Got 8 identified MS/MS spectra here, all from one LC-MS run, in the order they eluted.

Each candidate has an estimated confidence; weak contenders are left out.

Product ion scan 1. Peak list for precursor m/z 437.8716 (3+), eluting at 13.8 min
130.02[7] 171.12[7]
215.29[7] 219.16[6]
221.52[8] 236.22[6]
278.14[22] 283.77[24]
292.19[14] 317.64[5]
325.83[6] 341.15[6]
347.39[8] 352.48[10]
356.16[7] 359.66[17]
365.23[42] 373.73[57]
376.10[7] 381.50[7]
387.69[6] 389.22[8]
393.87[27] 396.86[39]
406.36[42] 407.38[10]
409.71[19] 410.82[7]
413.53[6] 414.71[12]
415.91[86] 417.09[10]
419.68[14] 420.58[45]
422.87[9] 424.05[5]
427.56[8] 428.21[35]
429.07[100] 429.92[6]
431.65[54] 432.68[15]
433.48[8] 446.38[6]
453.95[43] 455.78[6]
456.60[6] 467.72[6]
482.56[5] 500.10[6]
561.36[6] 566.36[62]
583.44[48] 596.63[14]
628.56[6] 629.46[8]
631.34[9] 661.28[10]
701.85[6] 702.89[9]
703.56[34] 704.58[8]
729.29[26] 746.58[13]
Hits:
#1 DRTPLYC[Carbamidomethyl]GSDK	90%
Marked peaks:
ion	m/z
b5²⁺	292.19
y6²⁺	365.23
b6²⁺	373.73
y4	406.36
y4 M+1	407.38
b7²⁺	453.95
b8²⁺	482.56
y5	566.36
b5 or b10²⁺	583.44
y6	729.29
b6	746.58

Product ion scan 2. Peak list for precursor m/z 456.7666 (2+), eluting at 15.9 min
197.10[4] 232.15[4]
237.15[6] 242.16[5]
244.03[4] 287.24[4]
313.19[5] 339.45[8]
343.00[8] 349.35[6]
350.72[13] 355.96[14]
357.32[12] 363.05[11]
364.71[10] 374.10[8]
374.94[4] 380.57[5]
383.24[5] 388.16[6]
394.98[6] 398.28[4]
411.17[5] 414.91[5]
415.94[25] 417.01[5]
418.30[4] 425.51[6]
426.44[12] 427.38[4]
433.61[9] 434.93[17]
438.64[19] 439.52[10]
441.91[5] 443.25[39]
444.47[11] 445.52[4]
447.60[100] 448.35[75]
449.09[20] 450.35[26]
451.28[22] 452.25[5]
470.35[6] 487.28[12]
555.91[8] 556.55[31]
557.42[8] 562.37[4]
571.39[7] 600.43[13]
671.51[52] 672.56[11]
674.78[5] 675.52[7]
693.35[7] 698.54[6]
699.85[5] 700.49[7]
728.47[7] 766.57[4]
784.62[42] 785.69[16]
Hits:
#1 KIDIPNGR	98%
Marked peaks:
ion	m/z
y2	232.15
b3-H2O	339.45
b3	357.32
y4-NH3	426.44
y4-NH3 M+1	427.38
y4	443.25
precursor-H2O²⁺	447.60
b4	470.35
y5	556.55
y5 M+1	557.42
y6	671.51
y6 M+1	672.56
y7-H2O	766.57
y7	784.62
y7 M+1	785.69

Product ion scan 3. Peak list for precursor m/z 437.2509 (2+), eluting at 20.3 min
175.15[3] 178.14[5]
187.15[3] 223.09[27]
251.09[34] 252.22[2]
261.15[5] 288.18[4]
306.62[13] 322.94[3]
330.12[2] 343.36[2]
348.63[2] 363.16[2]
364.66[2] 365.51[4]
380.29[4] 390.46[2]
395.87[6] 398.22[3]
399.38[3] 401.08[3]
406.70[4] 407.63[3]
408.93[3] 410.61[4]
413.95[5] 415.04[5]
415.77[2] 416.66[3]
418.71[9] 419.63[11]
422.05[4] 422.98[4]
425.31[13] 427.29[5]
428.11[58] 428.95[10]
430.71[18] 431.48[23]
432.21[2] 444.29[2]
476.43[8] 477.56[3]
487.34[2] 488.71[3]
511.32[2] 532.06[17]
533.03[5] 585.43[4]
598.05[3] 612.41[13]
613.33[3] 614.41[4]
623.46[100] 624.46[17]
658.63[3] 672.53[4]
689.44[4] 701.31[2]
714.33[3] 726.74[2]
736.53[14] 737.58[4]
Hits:
#1 HIFLTSR	99%
Marked peaks:
ion	m/z
y1	175.15
a2	223.09
b2	251.09
b3-H2O	380.29
b3	398.22
precursor-H2O²⁺	428.11
y4	476.43
y4 M+1	477.56
b4	511.32
b5	612.41
b5 M+1	613.33
y5	623.46
y5 M+1	624.46
y6	736.53
y6 M+1	737.58

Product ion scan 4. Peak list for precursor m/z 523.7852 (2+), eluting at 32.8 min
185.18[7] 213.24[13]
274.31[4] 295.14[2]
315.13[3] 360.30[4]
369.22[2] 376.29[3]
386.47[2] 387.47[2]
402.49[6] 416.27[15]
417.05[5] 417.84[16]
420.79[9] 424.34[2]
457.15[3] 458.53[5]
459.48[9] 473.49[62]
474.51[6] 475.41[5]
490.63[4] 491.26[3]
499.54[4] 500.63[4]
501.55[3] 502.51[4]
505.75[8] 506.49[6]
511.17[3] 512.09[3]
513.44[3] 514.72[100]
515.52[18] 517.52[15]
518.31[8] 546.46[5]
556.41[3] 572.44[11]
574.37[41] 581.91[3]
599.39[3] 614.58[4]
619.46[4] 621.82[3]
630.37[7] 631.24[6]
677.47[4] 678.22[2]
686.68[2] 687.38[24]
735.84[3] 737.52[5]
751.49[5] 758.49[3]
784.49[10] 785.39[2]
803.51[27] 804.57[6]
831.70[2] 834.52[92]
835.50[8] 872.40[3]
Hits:
#1 VLFDVPNSR	99%
Marked peaks:
ion	m/z
a2	185.18
b2	213.24
b3	360.30
y3	376.29
y7²⁺	417.84
y4	473.49
precursor-H2O²⁺	514.72
a5	546.46
b5-H2O	556.41
y5	572.44
b5	574.37
y6	687.38
y7	834.52
y7 M+1	835.50

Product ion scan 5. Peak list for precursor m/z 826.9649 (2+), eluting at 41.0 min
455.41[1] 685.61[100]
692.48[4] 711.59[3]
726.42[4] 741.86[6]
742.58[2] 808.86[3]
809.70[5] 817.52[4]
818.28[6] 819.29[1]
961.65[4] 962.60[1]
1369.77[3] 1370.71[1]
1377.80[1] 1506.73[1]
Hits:
#1 GLLPPTITSQQLQEK	90%
Marked peaks:
ion	m/z
y12²⁺	685.61
b7	692.48
y13²⁺	741.86
y8	961.65
y8 M+1	962.60
y12	1369.77
y12 M+1	1370.71
b13	1377.80

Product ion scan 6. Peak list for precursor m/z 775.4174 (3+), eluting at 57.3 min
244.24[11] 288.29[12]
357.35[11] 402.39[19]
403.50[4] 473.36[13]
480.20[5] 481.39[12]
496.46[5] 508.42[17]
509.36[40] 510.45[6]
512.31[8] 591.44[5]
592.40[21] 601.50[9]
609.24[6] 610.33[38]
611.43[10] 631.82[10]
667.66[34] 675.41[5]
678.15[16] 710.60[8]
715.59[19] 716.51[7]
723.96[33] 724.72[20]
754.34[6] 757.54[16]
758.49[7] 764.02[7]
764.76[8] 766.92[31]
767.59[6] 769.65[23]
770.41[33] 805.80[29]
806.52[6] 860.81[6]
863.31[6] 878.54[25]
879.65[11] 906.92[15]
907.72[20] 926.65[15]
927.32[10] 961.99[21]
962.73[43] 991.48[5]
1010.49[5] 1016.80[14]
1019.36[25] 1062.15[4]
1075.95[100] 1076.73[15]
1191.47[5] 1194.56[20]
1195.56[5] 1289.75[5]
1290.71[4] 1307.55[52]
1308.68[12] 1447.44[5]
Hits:
#1 LGNNLPTPQEVVALYNQANIR	90%
Marked peaks:
ion	m/z
y2	288.29
y3	402.39
y3 M+1	403.50
y4	473.36
y8²⁺	496.46
b5	512.31
b6-H2O	591.44
b6-NH3	592.40
y5	601.50
b12²⁺	631.82
b13²⁺	667.66
b7	710.60
y6	715.59
y6 M+1	716.51
b14²⁺	723.96
precursor-H2O³⁺	769.65
b15²⁺	805.80
y7	878.54
y7 M+1	879.65
y16²⁺	906.92
b17²⁺	926.65
b18²⁺	961.99
y8	991.48
b19²⁺	1019.36
b20²⁺	1075.95

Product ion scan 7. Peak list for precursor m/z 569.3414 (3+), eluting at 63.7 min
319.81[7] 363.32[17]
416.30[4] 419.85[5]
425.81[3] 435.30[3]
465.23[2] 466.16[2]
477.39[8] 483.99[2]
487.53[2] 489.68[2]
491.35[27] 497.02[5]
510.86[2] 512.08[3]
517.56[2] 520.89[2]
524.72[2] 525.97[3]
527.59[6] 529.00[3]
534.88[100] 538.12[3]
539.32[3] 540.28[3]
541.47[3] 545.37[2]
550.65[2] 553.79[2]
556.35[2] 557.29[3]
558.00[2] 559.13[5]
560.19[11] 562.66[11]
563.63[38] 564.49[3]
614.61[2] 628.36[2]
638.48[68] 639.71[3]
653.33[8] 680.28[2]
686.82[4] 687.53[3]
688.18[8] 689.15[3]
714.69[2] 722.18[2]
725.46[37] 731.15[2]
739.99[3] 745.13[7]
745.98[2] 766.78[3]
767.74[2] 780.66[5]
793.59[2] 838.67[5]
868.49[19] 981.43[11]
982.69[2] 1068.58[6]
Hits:
#1 LPTDILSQISPLPALK	90%
Marked peaks:
ion	m/z
y7²⁺	363.32
y8²⁺	419.85
y9²⁺	483.99
b9²⁺	491.35
b10²⁺	534.88
y5	541.47
precursor-H2O³⁺	563.63
y6	638.48
b6	653.33
y7	725.46
y8	838.67
b8	868.49
b9	981.43
b10	1068.58

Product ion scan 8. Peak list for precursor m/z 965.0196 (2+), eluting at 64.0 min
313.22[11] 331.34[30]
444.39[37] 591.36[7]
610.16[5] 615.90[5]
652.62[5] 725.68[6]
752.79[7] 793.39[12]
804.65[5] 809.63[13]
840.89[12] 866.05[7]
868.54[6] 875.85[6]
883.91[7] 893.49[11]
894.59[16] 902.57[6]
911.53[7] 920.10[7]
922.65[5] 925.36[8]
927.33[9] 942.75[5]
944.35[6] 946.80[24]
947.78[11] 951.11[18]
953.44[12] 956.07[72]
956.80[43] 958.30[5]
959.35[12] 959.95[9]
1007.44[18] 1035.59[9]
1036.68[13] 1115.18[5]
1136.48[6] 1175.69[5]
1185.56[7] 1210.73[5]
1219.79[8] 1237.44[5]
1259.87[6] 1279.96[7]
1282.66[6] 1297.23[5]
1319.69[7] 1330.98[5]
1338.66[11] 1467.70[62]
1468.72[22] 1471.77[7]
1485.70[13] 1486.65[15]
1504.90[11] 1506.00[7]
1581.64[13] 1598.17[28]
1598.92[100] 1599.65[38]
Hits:
#1 [Gln->pyro-Glu]-QSLINANGIIETTFLPSK	99%
Marked peaks:
ion	m/z
y3-H2O	313.22
y3	331.34
y4	444.39
y5	591.36
b6	610.16
y7	793.39
y15²⁺	809.63
y16²⁺	866.05
b9	894.59
y8	922.65
precursor-H2O²⁺	956.07
b10	1007.44
y9	1035.59
b11	1136.48
b12-H2O	1219.79
y12	1319.69
b13	1338.66
b14-H2O	1467.70
b14	1485.70
y14	1504.90
y14 M+1	1506.00
b15	1598.92

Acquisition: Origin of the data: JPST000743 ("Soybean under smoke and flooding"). Gel-free/label-free proteomics of soybean root including hypocotyl; protein extraction, tryptic digestion, nanoLC-MS/MS on an LTQ Orbitrap. Sample conditions: organism: Glycine max. Enzyme used for proteolysis: trypsin. MS/MS acquired on LTQ Orbitrap. Fragment m/z values are accurate only to about 0.5.